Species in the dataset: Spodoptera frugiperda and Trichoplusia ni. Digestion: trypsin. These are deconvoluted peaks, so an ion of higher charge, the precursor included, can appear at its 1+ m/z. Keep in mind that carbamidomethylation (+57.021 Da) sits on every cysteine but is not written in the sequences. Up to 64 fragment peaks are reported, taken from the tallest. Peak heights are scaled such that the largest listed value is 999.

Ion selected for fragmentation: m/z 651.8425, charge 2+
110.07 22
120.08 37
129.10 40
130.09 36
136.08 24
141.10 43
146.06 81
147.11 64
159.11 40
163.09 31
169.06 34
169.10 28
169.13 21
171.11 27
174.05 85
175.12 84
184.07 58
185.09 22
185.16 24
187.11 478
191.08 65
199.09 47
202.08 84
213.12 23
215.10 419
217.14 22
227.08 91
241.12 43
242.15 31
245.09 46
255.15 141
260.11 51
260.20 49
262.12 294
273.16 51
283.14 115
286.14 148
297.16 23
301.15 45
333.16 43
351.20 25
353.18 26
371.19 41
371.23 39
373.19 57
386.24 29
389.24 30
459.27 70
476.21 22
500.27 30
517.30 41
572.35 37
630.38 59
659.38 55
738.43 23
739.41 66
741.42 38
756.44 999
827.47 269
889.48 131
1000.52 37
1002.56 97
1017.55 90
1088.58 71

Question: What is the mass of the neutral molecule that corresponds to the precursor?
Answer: The expression (m/z − 1.00728) × 2 evaluates to 1301.670 Da.

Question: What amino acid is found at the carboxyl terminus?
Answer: The residue is arginine (R).

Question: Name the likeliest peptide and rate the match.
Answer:
  DVAW[+3.9949]APSLGLNR | 90%

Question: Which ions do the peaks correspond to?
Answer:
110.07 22 none
120.08 37 none
129.10 40 none
130.09 36 none
136.08 24 none
141.10 43 internal AP-CO
146.06 81 none
147.11 64 none
159.11 40 none
163.09 31 none
169.06 34 none
169.10 28 internal AP
169.13 21 none
171.11 27 internal VA
174.05 85 none
175.12 84 y1
184.07 58 none
185.09 22 internal PS
185.16 24 none
187.11 478 a2
191.08 65 none
199.09 47 none
202.08 84 none
213.12 23 none
215.10 419 b2
217.14 22 none
227.08 91 none
241.12 43 none
242.15 31 none
245.09 46 none
255.15 141 none
260.11 51 none
260.20 49 none
262.12 294 internal AW[+3.9949]
273.16 51 none
283.14 115 none
286.14 148 b3
297.16 23 none
301.15 45 none
333.16 43 internal AW[+3.9949]A
351.20 25 none
353.18 26 none
371.19 41 none
371.23 39 internal SLGL
373.19 57 none
386.24 29 none
389.24 30 none
459.27 70 y4
476.21 22 b4
500.27 30 y9-H2O(2+)
517.30 41 none
572.35 37 y5
630.38 59 none
659.38 55 y6
738.43 23 y7-H2O
739.41 66 y7-NH3
741.42 38 none
756.44 999 y7
827.47 269 y8
889.48 131 none
1000.52 37 y9-NH3
1002.56 97 none
1017.55 90 y9
1088.58 71 y10

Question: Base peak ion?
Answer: m/z 756.44 is due to y7, that is, the last 7 residues (PSLGLNR), charge 1+.

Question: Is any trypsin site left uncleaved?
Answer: It has none.